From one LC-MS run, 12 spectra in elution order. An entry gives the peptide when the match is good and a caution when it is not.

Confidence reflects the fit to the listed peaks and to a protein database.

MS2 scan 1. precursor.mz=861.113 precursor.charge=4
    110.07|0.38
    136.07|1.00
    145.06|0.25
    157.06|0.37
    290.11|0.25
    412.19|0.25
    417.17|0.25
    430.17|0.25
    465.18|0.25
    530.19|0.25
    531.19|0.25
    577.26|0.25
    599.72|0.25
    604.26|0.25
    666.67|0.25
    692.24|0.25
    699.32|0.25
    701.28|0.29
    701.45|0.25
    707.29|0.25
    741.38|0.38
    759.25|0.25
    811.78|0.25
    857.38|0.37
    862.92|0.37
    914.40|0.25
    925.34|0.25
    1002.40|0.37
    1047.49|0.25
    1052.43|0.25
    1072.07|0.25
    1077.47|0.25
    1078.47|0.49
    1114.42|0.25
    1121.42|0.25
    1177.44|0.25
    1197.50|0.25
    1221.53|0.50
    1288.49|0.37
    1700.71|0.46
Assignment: no reliable match
Measured neutral mass: 3440.423 Da

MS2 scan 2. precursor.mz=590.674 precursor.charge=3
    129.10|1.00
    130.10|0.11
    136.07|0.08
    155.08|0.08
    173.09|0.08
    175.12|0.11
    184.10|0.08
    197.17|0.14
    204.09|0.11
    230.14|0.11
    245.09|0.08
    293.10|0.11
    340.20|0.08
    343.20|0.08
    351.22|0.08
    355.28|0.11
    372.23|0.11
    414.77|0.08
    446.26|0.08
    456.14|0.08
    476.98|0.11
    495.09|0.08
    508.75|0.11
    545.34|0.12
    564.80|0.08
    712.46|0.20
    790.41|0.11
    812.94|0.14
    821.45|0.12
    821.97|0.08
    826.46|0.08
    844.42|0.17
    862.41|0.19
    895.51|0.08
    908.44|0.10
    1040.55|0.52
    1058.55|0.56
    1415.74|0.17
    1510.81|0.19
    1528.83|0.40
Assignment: KIIGATKPVDSDVGTIR - good
Cleavages seen: 8 of 16 | Measured neutral mass: 1769.000 Da
Peak annotations: 175.12 [y1], 446.26 [y4], 545.34 [y5], 862.41 [y8], 1058.55 [y10], 1415.74 [y14], 1528.83 [y15], 821.45 [y16 2+], 712.46 [b7], 372.23 [y3-NH3], 844.42 [y8-H2O], 1040.55 [y10-H2O], 1510.81 [y15-H2O], 812.94 [y16-NH3 2+], 343.20 [IGAT internal]

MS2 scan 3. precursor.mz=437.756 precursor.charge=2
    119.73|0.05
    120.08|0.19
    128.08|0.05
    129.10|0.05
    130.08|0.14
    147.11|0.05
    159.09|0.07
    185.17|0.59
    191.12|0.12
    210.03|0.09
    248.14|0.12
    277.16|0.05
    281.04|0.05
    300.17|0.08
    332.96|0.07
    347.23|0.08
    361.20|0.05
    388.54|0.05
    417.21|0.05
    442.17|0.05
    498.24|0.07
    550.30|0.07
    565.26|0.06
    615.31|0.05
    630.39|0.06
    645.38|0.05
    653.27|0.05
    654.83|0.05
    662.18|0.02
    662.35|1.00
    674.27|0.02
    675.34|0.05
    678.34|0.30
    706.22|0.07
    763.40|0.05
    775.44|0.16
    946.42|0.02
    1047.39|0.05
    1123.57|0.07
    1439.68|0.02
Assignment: VIWESIK - fair
Measured neutral mass: 873.497 Da
Peak annotations: 347.23 [y3], 662.35 [y5], 775.44 [y6], 615.31 [b5], 185.17 [a2], 300.17 [IW internal], 159.09 [imm(W)]

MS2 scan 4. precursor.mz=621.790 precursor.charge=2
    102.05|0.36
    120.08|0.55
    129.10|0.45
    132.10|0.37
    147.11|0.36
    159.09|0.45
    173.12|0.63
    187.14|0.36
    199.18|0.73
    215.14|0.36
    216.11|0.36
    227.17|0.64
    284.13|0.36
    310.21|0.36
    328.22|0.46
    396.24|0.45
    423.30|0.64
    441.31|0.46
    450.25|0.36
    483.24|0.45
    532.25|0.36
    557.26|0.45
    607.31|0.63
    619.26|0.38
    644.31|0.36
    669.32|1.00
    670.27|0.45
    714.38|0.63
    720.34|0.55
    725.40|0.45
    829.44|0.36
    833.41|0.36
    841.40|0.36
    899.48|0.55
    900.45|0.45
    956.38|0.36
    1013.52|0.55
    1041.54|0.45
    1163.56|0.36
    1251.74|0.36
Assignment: unassigned
Measured neutral mass: 1241.565 Da

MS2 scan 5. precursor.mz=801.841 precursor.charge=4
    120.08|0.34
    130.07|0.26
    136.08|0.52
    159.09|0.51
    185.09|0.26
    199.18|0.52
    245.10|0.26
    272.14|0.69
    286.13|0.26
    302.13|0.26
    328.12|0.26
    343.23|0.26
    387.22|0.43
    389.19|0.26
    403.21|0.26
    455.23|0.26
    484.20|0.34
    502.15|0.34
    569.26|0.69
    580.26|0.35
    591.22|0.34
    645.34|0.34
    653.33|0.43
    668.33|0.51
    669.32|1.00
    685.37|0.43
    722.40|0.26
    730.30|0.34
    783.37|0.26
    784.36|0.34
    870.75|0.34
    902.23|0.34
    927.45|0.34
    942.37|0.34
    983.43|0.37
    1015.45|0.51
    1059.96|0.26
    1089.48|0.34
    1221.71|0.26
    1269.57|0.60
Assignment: no confident match
Measured neutral mass: 3203.335 Da

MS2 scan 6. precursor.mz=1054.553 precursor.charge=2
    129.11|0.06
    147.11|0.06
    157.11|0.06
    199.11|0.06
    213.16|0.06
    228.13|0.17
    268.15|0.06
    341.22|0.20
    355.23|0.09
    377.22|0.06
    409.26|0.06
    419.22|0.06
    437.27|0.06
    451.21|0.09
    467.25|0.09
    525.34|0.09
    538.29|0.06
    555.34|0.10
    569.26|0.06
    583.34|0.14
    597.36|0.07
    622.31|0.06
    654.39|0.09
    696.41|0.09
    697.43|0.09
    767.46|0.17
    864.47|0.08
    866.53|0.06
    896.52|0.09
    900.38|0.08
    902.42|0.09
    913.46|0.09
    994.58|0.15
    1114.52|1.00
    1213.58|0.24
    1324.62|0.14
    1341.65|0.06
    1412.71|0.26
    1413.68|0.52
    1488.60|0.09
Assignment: VQLLEIAQVPDEHVNEFK - good
Cleavages seen: 8 of 17 | Measured neutral mass: 2107.091 Da
Peak annotations: 147.11 [y1], 902.42 [y7], 1114.52 [y9], 1213.58 [y10], 1341.65 [y11], 228.13 [b2], 341.22 [b3], 583.34 [b5], 767.46 [b7], 994.58 [b9], 1324.62 [y11-NH3], 437.27 [b4-NH3], 355.23 [QLL internal]

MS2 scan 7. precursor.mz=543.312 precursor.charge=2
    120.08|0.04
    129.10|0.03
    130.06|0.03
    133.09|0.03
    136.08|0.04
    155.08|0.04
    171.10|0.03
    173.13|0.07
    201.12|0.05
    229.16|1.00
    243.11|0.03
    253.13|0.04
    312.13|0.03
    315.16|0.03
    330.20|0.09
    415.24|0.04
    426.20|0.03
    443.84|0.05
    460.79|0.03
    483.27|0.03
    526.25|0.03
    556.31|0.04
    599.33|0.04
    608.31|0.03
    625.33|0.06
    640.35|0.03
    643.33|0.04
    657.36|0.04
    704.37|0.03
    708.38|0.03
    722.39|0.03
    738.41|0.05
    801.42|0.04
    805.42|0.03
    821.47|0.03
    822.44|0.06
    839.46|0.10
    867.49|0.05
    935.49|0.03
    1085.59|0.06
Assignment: no reliable match
Measured neutral mass: 1084.609 Da

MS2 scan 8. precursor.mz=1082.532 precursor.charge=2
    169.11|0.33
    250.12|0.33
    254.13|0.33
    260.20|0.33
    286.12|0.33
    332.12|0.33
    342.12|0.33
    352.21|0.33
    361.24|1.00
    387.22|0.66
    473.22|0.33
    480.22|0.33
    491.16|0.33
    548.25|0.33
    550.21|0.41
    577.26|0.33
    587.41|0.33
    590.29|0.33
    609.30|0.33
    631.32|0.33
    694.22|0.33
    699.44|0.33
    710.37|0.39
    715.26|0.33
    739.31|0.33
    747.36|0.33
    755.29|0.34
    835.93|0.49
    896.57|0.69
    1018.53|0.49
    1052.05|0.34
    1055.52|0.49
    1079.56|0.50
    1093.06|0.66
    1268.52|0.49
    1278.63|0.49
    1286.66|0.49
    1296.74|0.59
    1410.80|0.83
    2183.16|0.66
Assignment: YTDDMELDDAVHTAILTLK - good
Cleavages seen: 5 of 18 | Measured neutral mass: 2163.049 Da
Peak annotations: 260.20 [y2], 361.24 [y3], 587.41 [y5], 896.57 [y8], 1296.74 [y12], 1268.52 [b11]

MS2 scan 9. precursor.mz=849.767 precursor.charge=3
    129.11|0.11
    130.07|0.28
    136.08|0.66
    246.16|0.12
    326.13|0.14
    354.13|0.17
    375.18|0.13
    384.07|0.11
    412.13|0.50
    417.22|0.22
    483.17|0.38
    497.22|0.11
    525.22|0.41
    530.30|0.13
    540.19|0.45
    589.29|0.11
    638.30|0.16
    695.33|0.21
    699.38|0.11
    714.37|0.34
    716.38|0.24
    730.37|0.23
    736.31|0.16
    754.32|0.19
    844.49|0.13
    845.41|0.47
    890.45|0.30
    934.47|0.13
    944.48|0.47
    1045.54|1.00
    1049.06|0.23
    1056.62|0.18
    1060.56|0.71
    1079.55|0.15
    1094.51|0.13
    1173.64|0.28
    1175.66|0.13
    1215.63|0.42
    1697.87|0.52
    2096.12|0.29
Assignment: YSSNPAGFNYLYNLVKPEIETK - tentative
Measured neutral mass: 2546.279 Da
Peak annotations: 716.38 [y6], 844.49 [y7], 1056.62 [y9], 2096.12 [y18], 136.08 [imm(Y)]

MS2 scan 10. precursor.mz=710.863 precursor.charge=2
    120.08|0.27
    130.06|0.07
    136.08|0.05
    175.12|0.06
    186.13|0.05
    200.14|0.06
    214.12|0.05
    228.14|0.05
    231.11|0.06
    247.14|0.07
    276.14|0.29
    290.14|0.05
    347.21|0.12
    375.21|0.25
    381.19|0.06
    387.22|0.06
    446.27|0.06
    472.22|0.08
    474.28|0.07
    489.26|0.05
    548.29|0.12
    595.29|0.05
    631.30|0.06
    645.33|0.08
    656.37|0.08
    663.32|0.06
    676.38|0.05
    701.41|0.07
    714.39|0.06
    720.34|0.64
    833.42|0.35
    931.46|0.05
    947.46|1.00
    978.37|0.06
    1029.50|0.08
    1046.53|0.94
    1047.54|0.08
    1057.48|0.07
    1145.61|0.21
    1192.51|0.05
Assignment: GAFVVNLGDMLER - firm
Cleavages seen: 8 of 12 | Measured neutral mass: 1419.711 Da
Peak annotations: 175.12 [y1], 548.29 [y4], 663.32 [y5], 720.34 [y6], 833.42 [y7], 947.46 [y8], 1046.53 [y9], 1145.61 [y10], 276.14 [b3], 375.21 [b4], 474.28 [b5], 1029.50 [y9-NH3], 214.12 [VN internal], 228.14 [NL internal], 120.08 [imm(F)]

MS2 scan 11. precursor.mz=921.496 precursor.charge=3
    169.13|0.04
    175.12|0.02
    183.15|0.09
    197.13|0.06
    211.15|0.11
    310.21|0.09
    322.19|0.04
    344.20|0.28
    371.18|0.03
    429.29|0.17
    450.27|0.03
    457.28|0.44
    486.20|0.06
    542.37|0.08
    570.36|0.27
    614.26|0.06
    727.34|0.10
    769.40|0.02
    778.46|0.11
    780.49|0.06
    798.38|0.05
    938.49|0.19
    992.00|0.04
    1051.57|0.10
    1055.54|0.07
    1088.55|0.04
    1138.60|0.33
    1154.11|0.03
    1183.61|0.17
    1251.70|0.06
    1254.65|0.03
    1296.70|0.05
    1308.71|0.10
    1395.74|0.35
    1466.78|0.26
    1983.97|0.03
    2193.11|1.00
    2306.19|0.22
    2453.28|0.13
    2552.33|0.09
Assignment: LPVFLPLC(+57.02)DQLASGISLC(+57.02)GGTIKFR - firm
Cleavages seen: 16 of 24 | Measured neutral mass: 2761.466 Da
Peak annotations: 322.19 [y2], 450.27 [y3], 778.46 [y7], 938.49 [y8], 1051.57 [y9], 1138.60 [y10], 1251.70 [y11], 1308.71 [y12], 1395.74 [y13], 1466.78 [y14], 992.00 [y18 2+], 2193.11 [y20], 2306.19 [y21], 2453.28 [y22], 2552.33 [y23], 211.15 [b2], 310.21 [b3], 457.28 [b4], 570.36 [b5], 780.49 [b7], 1183.61 [b10], 1296.70 [b11], 1088.55 [y20-NH3 2+], 183.15 [a2], 429.29 [a4], 542.37 [a5], 169.13 [PV-CO internal], 197.13 [PV internal], 344.20 [PVF internal], 486.20 [PLC(+57.02)D internal], 614.26 [PLC(+57.02)DQ internal], 727.34 [PLC(+57.02)DQL internal]

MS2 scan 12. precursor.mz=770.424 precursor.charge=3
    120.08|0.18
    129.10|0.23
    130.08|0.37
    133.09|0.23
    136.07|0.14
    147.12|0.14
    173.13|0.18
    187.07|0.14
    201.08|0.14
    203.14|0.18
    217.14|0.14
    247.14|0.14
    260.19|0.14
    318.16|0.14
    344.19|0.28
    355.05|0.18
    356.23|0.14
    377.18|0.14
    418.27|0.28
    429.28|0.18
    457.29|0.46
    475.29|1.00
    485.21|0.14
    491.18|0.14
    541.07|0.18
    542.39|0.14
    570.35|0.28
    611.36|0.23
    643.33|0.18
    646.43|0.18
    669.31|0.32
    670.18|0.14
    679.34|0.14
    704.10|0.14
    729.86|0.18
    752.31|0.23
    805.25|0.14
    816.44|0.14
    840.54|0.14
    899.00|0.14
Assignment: no peptide assigned
Measured neutral mass: 2308.250 Da

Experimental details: The sample was sourced from Cucumis melo var. momordica. Recorded for this sample: material: phloem sap extracellular vesicles. Protein cleavage by trypsin. Source instrument: TripleTOF 5600.